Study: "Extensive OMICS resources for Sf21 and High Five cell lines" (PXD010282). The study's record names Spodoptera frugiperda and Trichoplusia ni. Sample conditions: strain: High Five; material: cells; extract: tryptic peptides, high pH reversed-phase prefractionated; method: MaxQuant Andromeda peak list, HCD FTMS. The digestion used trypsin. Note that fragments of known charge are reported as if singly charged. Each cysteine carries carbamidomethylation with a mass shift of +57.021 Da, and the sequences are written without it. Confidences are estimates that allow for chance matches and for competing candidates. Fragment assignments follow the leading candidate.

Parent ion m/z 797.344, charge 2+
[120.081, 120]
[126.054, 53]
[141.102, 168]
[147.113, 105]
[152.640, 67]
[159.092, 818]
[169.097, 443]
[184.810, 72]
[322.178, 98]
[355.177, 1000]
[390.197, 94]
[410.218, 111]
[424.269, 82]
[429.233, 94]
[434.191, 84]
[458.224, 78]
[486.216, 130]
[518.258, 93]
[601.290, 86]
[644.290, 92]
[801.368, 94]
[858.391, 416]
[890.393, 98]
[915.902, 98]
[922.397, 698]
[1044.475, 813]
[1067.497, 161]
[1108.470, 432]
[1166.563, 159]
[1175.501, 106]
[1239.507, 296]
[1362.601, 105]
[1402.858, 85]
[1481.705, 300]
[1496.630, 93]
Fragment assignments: y1 (147.113), y3 (390.197), y5 (518.258), y9 (922.397), y10 (1108.470), y11 (1239.507), y13 (1496.630), b2 (169.097), b3 (355.177), b4 (486.216), y6-CH4SO (601.290), y9-CH4SO (858.391), y10-CH4SO (1044.475), a2 (141.102), a4 (458.224), immonium W (159.092)
Sequence: PAWMWGAEM[Oxidation]GANEK
Match confidence: 0.99
Mods: oxidation on M9
Elemental formula: C70H100N18O21S2
Calculated monoisotopic mass: 1592.6752 Da
Cleavages seen: 8 of 13
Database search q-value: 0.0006
Source protein: Secernin-3 (LOC113495543, A0A7E5VP53)
Protein positions: 74-87
Measured neutral mass: 1592.673 Da
Order taken from the database: G6-M9, G10-A11, N12-E13